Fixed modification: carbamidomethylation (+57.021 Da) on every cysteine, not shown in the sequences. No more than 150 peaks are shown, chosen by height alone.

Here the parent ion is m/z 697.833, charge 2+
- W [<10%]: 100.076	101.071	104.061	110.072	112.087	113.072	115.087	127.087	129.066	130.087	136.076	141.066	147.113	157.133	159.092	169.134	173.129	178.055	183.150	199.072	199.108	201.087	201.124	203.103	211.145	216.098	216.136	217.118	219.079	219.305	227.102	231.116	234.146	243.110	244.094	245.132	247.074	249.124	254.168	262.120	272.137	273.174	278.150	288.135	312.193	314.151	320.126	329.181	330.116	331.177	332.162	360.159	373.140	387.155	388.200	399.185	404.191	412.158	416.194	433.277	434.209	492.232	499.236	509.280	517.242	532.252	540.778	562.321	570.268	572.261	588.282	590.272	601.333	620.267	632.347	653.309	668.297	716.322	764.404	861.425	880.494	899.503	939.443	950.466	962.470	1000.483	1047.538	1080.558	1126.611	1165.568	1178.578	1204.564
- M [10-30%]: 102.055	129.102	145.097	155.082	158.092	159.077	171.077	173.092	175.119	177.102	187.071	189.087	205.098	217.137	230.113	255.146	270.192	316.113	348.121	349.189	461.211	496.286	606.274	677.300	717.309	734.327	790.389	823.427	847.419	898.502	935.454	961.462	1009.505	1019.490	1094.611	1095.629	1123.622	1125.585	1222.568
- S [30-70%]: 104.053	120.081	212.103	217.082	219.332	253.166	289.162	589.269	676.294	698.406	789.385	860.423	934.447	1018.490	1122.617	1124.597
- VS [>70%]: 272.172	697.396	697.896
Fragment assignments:
| m/z | ion |
|---|---|
| 147.113 | y1 +K |
| 234.146 | y2 +S |
| 492.232 | y4 +EE |
| 606.274 | y5 +N |
| 734.327 | y6 +Q |
| 847.419 | y7 +I |
| 934.447 | y8 +S |
| 1047.538 | y9 +L |
| 1178.578 | y10 +M |
| 217.082 | b2 +TD |
| 348.121 | b3 +M |
| 461.211 | b4 +L |
| 789.385 | b7 +SIQ |
| 129.102 | y1-H2O |
| 130.087 | y1-NH3 |
| 216.136 | y2-H2O |
| 217.118 | y2-NH3 |
| 716.322 | y6-H2O |
| 717.309 | y6-NH3 |
| 199.072 | b2-H2O |
| 330.116 | b3-H2O |
| 189.087 | a2 |
| 320.126 | a3 |
| 329.181 | int(SIQ) |
| 332.162 | int(MLS) |
| 360.159 | int(DML) |
| 101.071 | immonium Q |
| 102.055 | immonium E |
| 104.053 | immonium M |
| 790.389 | b7 M+1 |
| 935.454 | y8 M+1 |
Proposed sequence: TDMLSIQNEESK - tentative, 45%; TDMLSLQNEESK - tentative, 45%
Precursor neutral mass: 1393.651 Da

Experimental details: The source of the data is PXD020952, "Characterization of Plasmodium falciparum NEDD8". Sample origin: Plasmodium falciparum D10. Sample details: strain: D10; material: asexual erythrocytic stage parasites (saponin-isolated); genotype: expressing HA-tagged PfNEDD8; treatment: anti-HA immunoprecipitation; medium: RPMI1640-albumax in human erythrocytes; time: asynchronous culture; extract: anti-HA immunoprecipitate, in-gel trypsin digest. The digesting enzyme was trypsin. Instrument and fragmentation method: Q Exactive HF, HCD.